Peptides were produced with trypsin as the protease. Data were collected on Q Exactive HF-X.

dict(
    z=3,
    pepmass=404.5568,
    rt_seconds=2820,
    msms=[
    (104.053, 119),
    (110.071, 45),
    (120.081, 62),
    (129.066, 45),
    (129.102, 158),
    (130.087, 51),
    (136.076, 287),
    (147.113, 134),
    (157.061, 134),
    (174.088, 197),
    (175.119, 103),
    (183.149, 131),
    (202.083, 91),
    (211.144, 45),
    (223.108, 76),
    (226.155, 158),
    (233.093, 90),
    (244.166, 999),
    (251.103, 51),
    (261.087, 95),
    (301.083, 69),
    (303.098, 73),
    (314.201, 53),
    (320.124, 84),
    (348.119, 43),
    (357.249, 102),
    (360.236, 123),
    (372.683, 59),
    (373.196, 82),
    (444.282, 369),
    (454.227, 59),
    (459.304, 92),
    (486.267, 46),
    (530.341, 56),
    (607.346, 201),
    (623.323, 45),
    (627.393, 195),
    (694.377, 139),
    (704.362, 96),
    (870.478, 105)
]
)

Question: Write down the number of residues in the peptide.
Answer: Number of residues: 11.

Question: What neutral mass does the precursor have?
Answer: Neutral mass: 1210.649 Da; formula: (m/z − 1.00728) × 3.

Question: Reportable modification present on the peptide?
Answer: No, none.

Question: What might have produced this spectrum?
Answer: MPINEPAVGKR
Conf.: confident, 99%

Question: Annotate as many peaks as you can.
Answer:
175.119: y1
360.236: y3
459.304: y4
530.341: y5
627.393: y6
314.201: y6++
870.478: y8
104.053: immonium M

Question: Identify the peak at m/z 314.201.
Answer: Identity of m/z 314.201: y6++ - the last 6 residues (PAVGKR), charge 2+.

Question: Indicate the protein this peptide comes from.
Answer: 4-hydroxyphenylpyruvate dioxygenase (DPMN_100231, A0A9D4LGE7, Dreissena polymorpha), residues 240 to 250; the same sequence is also encoded elsewhere (other genes: 1).